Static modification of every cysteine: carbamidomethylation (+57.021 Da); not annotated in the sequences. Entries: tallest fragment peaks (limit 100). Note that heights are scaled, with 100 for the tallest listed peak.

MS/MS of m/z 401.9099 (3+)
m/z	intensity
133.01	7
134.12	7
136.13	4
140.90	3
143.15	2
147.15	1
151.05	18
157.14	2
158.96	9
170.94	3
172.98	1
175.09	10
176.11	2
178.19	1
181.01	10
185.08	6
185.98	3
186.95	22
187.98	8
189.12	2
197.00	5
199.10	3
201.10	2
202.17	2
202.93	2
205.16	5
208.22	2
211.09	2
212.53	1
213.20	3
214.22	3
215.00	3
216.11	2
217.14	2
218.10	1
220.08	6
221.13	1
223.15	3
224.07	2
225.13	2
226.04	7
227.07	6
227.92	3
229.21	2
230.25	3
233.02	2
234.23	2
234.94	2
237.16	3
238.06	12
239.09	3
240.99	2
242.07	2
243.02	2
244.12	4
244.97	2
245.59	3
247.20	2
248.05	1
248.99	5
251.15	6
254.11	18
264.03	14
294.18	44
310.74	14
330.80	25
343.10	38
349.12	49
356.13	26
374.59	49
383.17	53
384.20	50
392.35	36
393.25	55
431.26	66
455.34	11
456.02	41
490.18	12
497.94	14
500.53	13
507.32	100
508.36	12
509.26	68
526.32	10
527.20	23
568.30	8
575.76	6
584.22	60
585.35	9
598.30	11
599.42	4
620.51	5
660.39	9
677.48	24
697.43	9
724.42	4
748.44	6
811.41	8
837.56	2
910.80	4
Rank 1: DAGVIAGLNVLR[+6.0201]
Estimated probability: 0.99
Mods: a heavy SILAC label on R12 | Formula: C46[13C]6H92N16O16 | Monoisotopic mass: 1202.7078 Da | Precursor mass error: +0.0 ppm | Explained intensity: 62% | Measured neutral mass: 1202.708 Da | Order taken from the database: D1-A2
Annotation:
507.32,y4
509.26,y10++
431.26,y8++
584.22,b7
393.25,y3
349.12,b8++
374.59,y7++
294.18,y2
456.02,b10++
343.10,b4
677.48,y6
527.20,b6
186.95,b2
254.11,y4++
310.74,y5++
264.03,b6++
508.36,y4 isotope
490.18,y4-NH3
181.01,y1
158.96,a2
585.35,b7 isotope
697.43,b8
660.39,y6-NH3
811.41,b9
226.04,b3-H2O
748.44,y7
620.51,y5
244.12,b3

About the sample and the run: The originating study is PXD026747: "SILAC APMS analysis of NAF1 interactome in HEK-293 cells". The sample comes from Homo sapiens. The sample: strain: Flp-In T-REx 293; material: cells; time: 3 h induction. Enzyme: trypsin. MS used: LTQ Orbitrap Elite. Fragments were measured at unit resolution, so match them within 0.5 m/z.